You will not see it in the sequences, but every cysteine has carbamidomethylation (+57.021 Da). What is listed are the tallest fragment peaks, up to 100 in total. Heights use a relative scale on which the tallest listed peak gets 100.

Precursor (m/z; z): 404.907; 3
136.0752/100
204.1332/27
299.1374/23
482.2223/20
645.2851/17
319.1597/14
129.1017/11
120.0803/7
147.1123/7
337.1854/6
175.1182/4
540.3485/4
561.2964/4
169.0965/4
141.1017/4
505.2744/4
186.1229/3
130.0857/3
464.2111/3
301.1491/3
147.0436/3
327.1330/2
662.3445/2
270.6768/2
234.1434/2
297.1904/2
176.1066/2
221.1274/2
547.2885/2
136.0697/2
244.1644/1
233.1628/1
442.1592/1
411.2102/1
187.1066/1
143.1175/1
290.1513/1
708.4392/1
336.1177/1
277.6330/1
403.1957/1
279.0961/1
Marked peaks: 129.10 -> y1-H2O; 147.11 -> y1; 337.19 -> b4; 540.35 -> y5; 169.10 -> b2; 141.10 -> a2; 505.27 -> b6; 130.09 -> y1-NH3; 270.68 -> y5^2; 244.16 -> y2; 708.44 -> y7
Ranking:
1) PAPAPAPAPAKPK | more likely than not
Neutral mass: 1211.699 Da

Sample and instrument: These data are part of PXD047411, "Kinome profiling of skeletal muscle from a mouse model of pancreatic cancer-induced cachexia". The material is from Mus musculus. Experimental condition: strain: C57BL/6J; material: quadriceps muscle; extract: multiplexed kinase inhibitor bead enrichment. Enzyme used for proteolysis: trypsin. Measured on Q Exactive HF (HCD).